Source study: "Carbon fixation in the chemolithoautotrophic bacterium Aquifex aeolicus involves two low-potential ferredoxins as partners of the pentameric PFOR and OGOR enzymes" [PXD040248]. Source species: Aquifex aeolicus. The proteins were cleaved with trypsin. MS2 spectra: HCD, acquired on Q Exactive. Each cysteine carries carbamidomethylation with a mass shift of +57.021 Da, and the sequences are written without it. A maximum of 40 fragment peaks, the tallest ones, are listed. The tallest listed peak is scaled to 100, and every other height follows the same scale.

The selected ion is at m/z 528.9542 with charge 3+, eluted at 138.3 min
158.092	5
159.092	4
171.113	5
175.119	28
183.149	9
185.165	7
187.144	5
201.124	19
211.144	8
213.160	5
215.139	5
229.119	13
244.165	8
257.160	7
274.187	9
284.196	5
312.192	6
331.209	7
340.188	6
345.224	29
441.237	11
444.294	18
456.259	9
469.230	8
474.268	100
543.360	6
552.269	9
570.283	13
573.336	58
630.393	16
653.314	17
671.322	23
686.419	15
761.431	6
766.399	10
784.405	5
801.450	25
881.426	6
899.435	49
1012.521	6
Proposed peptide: TPIEETIDLVEAVR
Assignment confidence: almost certain
Modifications: none
Elemental formula: C69H117N17O25
Calculated monoisotopic mass: 1583.8407 Da
Precursor mass error: +0.1 ppm
Share of listed intensity explained: 89%
Bonds covered: 11 of 13
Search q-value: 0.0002
Organism: Aquifex aeolicus
Measured neutral mass: 1583.841 Da
Peptide ends: one end was not made by the enzyme
Order not shown by the fragments: T1-I3
Labelled peaks: 175.119 = y1; 274.187 = y2; 345.224 = y3; 474.268 = y4; 573.336 = y5; 686.419 = y6; 801.450 = y7; 312.192 = b3; 441.237 = b4; 570.283 = b5; 671.322 = b6; 784.405 = b7; 899.435 = b8; 1012.521 = b9; 158.092 = y1-NH3; 257.160 = y2-NH3; 456.259 = y4-H2O; 552.269 = b5-H2O; 653.314 = b6-H2O; 766.399 = b7-H2O; 881.426 = b8-H2O; 171.113 = a2; 284.196 = a3; 183.149 = internal PI-CO; 185.165 = internal LV-CO; 187.144 = internal TI-CO; 201.124 = internal ID-CO; 211.144 = internal PI; 213.160 = internal LV; 215.139 = internal TI; 229.119 = internal ID; 340.188 = internal PIE; 469.230 = internal PIEE